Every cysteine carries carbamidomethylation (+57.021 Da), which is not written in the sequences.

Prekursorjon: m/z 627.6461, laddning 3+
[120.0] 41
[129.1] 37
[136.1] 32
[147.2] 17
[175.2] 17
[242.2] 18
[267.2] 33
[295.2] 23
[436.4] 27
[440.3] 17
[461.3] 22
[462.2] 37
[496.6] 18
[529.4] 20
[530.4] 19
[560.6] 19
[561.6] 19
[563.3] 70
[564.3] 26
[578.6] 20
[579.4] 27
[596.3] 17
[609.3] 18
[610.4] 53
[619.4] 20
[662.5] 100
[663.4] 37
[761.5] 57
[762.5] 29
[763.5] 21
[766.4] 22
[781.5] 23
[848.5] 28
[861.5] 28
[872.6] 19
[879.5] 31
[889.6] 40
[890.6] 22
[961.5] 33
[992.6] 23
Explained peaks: {"b2(2+)": 136.1, "y1": 175.2, "y8-H2O(2+)": 436.4, "b8(2+)": 440.3, "y4": 462.2, "b11-H3PO4(2+)": 561.6, "y5": 563.3, "y5 isotope": 564.3, "b11(2+)": 610.4, "y6": 662.5, "y6 isotope": 663.4, "y7": 761.5, "y7 isotope": 762.5, "b7": 766.4, "b8-H3PO4": 781.5, "b8-H2O": 861.5, "y8-NH3": 872.6, "b8": 879.5, "y8": 889.6, "y8 isotope": 890.6, "b9": 992.6}
Proposed sequence: NRPSS[Phospho]GSLIQVVTTEGR
Confidence in the match: 0.45
Other possibilities: NRPS[Phospho]SGSLIQVVTTEGR (0.40); NRPSSGS[Phospho]LIQVVTTEGR (0.10)
Protein's organism: Homo sapiens

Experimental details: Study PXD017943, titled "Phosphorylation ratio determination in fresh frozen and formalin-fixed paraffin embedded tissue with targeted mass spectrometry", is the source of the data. The specimen is from Homo sapiens. Acquisition instrument: Orbitrap Fusion Lumos. Fragment tolerance: 0.5 m/z.